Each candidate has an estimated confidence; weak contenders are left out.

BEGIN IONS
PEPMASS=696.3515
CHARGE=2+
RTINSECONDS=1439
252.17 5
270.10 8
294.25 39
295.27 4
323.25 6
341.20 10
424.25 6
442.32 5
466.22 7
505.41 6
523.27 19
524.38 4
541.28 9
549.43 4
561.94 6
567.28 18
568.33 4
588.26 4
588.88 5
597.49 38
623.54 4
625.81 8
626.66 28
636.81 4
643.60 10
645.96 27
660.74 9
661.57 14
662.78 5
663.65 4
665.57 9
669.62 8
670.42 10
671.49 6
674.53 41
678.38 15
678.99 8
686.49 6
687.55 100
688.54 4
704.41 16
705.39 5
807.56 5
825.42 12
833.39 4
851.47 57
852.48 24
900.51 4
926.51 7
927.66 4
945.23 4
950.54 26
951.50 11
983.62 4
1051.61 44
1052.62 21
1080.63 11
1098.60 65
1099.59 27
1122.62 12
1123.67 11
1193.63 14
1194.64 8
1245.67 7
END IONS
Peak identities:
* 294.25 = y2 +FK
* 466.22 = y4 +GD
* 567.28 = y5 +T
* 704.41 = y6 +H
* 851.47 = y7 +F
* 950.54 = y8 +V
* 1051.61 = y9 +T
* 1122.62 = y10 +A
* 561.94 = y10²⁺
* 1193.63 = y11 +A
* 597.49 = y11²⁺
* 645.96 = y12²⁺ +P
* 270.10 = b3 +TPA
* 341.20 = b4 +A
* 442.32 = b5 +T
* 541.28 = b6 +V
* 825.42 = b8 +FH
* 926.51 = b9 +T
* 983.62 = b10 +G
* 1098.60 = b11 +D
* 1245.67 = b12 +F
* 686.49 = y6-H2O
* 833.39 = y7-H2O
* 252.17 = b3-H2O
* 323.25 = b4-H2O
* 424.25 = b5-H2O
* 523.27 = b6-H2O
* 670.42 = b7-H2O
* 807.56 = b8-H2O
* 1080.63 = b11-H2O
* 687.55 = precursor-H2O²⁺
* 568.33 = y5 13C
* 671.49 = b7-H2O 13C
* 705.39 = y6 13C
* 852.48 = y7 13C
* 927.66 = b9 13C
* 951.50 = y8 13C
* 1052.62 = y9 13C
* 1099.59 = b11 13C
* 1123.67 = y10 13C
* 1194.64 = y11 13C
Peptide call: TPAATVFHTGDFK
Chance of being right: 99%
Mods: none; Formula: C64H94N16O19; Mass error: +0.2 ppm; Explained intensity: 78%; Bonds covered: 12 of 12; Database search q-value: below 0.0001; Protein match: Ribonuclease J (rnj, A0ABT5UKA3); Location: 181-193; Taxon: Eubacterium limosum; Precursor neutral mass: 1390.688 Da; Order not shown by the fragments: none

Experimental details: The sample was obtained from Eubacterium limosum. Recorded for this sample: strain: ATCC 8486; material: cells; medium: defined medium with 50 mM proline betaine; treatment: growth substrate proline betaine. For digestion, trypsin was used. Data acquired on Orbitrap Fusion. Fragment masses are of low resolution, good to about 0.5 m/z.